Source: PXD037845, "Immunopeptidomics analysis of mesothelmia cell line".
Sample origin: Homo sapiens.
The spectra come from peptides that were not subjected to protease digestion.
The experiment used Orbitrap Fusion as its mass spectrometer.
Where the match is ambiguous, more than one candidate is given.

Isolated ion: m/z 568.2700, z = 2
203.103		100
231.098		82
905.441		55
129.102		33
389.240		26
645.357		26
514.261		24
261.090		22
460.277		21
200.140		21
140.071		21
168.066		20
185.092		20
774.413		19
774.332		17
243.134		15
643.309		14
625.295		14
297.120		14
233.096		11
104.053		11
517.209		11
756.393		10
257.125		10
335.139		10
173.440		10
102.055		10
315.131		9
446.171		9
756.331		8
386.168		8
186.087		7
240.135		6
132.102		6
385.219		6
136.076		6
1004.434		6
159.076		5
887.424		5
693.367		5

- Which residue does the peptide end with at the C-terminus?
  It is leucine or isoleucine (L/I).

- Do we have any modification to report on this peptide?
  No, none.

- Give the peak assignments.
  y_1 +L 132.102
y_3 +KE 389.240
y_4 +A 460.277
y_6 +GQ 645.357
y_8 +ME 905.441
b_2 +TE 231.098
b_9 1004.434
y_2-H2O 243.134
y_7-H2O 756.393
y_8-H2O 887.424
a_2 203.103
int GQ 186.087
int AK 200.140
int EM-CO 233.096
int GQA 257.125
int EM 261.090
int EGQ-H2O 297.120
int EGQ 315.131
int GQAK 385.219
int EGQA 386.168
int MEGQ 446.171
immonium E 102.055
immonium M 104.053

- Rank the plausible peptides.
  TEMEGQAKEL 99%

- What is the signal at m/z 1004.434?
  The peak at m/z 1004.434 belongs to b_9, i.e. the first 9 residues (TEMEGQAKE), charge 1+.

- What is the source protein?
  Uveal autoantigen with coiled-coil domains and ankyrin repeats (UACA, Q9BZF9), residues 610 to 619.

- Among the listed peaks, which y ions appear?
  y1, y3, y4, y6 and y8.

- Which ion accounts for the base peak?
  Peak m/z 203.103 -> a_2: the first 2 residues (TE), charge 1+, minus CO.